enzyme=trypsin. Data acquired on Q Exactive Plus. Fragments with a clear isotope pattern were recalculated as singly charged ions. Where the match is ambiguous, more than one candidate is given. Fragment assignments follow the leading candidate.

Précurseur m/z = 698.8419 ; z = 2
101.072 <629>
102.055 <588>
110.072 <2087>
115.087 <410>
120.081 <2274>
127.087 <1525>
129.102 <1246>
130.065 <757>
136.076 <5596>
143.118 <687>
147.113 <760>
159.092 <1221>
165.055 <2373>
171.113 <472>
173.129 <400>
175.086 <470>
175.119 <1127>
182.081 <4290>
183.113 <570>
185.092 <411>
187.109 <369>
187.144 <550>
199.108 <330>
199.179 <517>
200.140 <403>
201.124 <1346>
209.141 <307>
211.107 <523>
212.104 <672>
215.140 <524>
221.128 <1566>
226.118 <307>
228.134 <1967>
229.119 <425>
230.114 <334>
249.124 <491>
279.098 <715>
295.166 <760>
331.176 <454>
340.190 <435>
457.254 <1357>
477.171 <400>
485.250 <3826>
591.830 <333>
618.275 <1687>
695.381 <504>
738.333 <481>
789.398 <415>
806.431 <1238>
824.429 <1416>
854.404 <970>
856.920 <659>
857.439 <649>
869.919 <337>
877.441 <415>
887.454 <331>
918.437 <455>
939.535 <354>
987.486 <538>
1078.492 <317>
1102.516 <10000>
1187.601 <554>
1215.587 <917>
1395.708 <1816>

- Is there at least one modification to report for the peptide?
  No, nothing to report.

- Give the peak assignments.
  182.081	y1
295.166	y2
249.124	b2
485.250	b4
695.381	b6
824.429	b7
987.486	b8
1102.516	b9
1215.587	b10
806.431	b7-H2O
221.128	a2
457.254	a4
1187.601	a10
201.124	int(DL-CO)
229.119	int(DL)
279.098	int(YD)
618.275	int(PLEYD)
102.055	E immonium
110.072	H immonium
120.081	F immonium
136.076	Y immonium

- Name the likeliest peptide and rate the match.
  1. TFVHPLEYDLY, 99%

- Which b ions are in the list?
  b2, b4, b6, b7, b8, b9 and b10.